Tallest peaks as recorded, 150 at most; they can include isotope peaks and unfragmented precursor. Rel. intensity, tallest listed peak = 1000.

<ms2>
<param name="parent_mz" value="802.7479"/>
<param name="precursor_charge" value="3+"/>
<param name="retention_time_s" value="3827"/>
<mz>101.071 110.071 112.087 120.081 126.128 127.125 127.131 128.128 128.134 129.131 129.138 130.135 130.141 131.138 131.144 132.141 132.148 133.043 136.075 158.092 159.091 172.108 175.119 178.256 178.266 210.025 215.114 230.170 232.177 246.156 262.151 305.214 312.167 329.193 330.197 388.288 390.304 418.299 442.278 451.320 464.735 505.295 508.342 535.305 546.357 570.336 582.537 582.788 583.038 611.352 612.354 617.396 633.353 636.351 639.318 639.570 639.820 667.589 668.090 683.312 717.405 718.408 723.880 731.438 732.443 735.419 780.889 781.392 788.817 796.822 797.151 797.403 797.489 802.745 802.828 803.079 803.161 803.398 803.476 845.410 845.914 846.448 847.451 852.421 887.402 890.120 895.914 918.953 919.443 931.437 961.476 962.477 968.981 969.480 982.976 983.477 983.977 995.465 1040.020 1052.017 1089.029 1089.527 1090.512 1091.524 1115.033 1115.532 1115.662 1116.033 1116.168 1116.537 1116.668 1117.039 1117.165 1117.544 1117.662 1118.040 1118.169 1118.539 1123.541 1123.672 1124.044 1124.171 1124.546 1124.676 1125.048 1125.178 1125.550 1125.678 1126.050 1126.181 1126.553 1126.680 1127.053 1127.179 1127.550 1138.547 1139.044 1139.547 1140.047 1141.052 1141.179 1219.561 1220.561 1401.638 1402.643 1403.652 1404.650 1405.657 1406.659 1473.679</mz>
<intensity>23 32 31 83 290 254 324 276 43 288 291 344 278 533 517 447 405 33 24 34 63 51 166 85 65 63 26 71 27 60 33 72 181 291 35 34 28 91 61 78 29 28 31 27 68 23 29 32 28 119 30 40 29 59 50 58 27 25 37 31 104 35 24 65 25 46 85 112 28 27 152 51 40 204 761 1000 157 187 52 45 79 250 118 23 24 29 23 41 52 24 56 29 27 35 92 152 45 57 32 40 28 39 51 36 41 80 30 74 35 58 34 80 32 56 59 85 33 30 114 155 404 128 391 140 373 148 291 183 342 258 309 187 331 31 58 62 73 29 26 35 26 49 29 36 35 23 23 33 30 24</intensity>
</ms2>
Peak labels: y1 at 175.119 | y3 at 329.193 | y4 at 442.278 | y5 at 570.336 | y6 at 717.405 | y7 at 846.448 | y8 at 961.476 | y9 at 1090.512 | y10 at 1219.561 | b1 at 418.299 | b2 at 546.357 | b3 at 617.396 | b4 at 731.438 | b10(2+) at 780.889 | b11(2+) at 845.410 | b12(2+) at 918.953 | b13(2+) at 982.976 | y1-NH3 at 158.092 | y2-NH3 at 215.114 | y3-NH3 at 312.167 | a1 at 390.304 | p(3+) at 802.745 | immonium Q at 101.071 | immonium R-NH3 at 112.087 | immonium F at 120.081 | immonium W at 159.091 | whole tag at 305.214 | tag reporter at 126.128 | tag reporter at 127.125 | tag reporter at 127.131 | tag reporter at 128.128 | tag reporter at 128.134 | tag reporter at 129.131 | tag reporter at 129.138 | tag reporter at 130.135 | tag reporter at 130.141 | tag reporter at 131.138 | tag reporter at 131.144 | tag reporter at 132.141 | tag reporter at 132.148 | y3 M+1 at 330.197 | y6 M+1 at 718.408 | b4 M+1 at 732.443 | b10(2+) M+1 at 781.392 | b11(2+) M+1 at 845.914 | y7 M+1 at 847.451 | y8 M+1 at 962.477 | b13(2+) M+1 at 983.477 | b13(2+) M+2 at 983.977 | y9 M+1 at 1091.524 | y10 M+1 at 1220.561
Top candidate: [TMTpro]-LQANWNREEDEFQIPGR
Confidence: very high
Calculated monoisotopic mass: 2405.2049 Da; Share of listed intensity explained: 44%; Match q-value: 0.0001; Protein: Spartin (Spart, Q8R1X6); Species: Mus musculus; Precursor neutral mass: 2405.222 Da; Order taken from the database: W5-R7, P15-G16

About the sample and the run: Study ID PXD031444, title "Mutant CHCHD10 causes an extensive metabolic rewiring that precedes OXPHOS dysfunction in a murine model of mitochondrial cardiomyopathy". This one is from Mus musculus. Experimental condition: material: heart. Digestion protease: trypsin. Spectra were recorded on Orbitrap Fusion Lumos using HCD fragmentation.